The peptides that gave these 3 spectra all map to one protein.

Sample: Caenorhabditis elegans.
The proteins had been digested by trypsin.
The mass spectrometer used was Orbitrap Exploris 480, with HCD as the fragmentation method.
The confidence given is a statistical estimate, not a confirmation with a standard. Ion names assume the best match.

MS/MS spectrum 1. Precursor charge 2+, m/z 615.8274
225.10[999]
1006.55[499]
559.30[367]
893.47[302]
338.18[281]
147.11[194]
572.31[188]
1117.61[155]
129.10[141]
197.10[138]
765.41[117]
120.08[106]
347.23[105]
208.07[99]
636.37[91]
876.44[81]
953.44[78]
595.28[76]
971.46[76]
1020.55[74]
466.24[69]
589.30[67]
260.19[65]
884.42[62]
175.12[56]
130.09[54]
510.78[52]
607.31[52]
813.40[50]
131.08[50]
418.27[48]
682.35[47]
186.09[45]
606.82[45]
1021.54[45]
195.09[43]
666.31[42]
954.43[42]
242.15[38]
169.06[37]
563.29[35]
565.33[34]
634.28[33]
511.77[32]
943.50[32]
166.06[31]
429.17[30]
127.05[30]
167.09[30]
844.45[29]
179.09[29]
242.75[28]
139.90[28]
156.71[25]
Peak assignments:
- y1, 147.11
- y2, 260.19
- y3, 347.23
- y4, 418.27
- y5, 565.33
- y6, 636.37
- y7, 765.41
- y8, 893.47
- y9, 1006.55
- y10++, 572.31
- b2, 225.10
- b3, 338.18
- b4, 466.24
- b5, 595.28
- b6, 666.31
- b7, 813.40
- b8, 884.42
- b9, 971.46
- y1-H2O, 129.10
- y1-NH3, 130.09
- y8-NH3, 876.44
- b9-H2O, 953.44
- b9-NH3, 954.43
- a2, 197.10
- precursor-H2O++, 606.82
- precursor-NH3++, 607.31
- int LQ, 242.15
- immonium F, 120.08
Proposed peptides:
* SHLQEAFASIK - near certain

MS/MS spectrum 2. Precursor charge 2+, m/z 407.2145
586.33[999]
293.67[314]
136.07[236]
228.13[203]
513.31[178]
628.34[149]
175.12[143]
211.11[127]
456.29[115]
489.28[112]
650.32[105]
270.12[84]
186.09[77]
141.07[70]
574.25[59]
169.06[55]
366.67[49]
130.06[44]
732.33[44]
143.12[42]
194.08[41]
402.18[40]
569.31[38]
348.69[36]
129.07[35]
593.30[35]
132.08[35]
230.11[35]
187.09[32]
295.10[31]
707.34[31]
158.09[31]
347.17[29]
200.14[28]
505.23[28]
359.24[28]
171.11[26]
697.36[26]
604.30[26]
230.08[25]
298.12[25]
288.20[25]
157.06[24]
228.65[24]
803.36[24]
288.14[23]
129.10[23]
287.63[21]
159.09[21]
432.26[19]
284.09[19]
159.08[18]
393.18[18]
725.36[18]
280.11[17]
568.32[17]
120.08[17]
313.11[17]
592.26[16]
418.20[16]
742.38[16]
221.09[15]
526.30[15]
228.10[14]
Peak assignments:
- y1, 175.12
- y2, 288.20
- y3, 359.24
- y4, 456.29
- y4++, 228.65
- y5, 513.31
- y6, 628.34
- y7, 742.38
- b2, 186.09
- y7-NH3, 725.36
- b2-NH3, 169.06
- b3-NH3, 284.09
- a2, 158.09
Proposed peptides:
* ANDGPALR - near certain

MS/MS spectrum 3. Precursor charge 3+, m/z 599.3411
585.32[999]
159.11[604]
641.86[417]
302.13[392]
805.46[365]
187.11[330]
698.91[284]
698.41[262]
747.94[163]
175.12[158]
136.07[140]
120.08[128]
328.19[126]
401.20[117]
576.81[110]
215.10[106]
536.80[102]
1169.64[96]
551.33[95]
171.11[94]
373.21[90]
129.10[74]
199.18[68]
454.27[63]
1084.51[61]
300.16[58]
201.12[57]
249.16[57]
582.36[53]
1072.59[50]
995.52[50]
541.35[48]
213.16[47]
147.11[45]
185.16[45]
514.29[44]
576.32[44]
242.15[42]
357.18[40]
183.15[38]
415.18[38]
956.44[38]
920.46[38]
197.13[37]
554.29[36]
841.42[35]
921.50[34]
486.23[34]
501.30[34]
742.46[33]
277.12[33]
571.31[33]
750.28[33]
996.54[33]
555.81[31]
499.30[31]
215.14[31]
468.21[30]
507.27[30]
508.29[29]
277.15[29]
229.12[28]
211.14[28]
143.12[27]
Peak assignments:
- y1, 175.12
- y4, 541.35
- y9, 1072.59
- y9++, 536.80
- y10, 1169.64
- y10++, 585.32
- y11++, 641.86
- y12++, 698.41
- y13++, 747.94
- y14++, 805.46
- b2, 187.11
- b3, 302.13
- b4, 401.20
- b5, 514.29
- y10-H2O++, 576.32
- y10-NH3++, 576.81
- a2, 159.11
- a4, 373.21
- int LP-CO, 183.15
- int VL-CO, 185.16
- int LP, 211.14
- int VL, 213.16
- int VD, 215.10
- int DVL, 328.19
- immonium Y, 136.07
- y12++ iso1, 698.91
Proposed peptides:
* SVDVLLPPAYAEPIRR - near certain

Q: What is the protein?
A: SOSS complex subunit A homolog (ints-3, W6RQY9).

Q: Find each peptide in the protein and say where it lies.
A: ANDGPALR (313-320), SVDVLLPPAYAEPIRR (430-445), SHLQEAFASIK (956-966).

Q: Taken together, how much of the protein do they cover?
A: Covered: 35 of 1052 residues = 3%.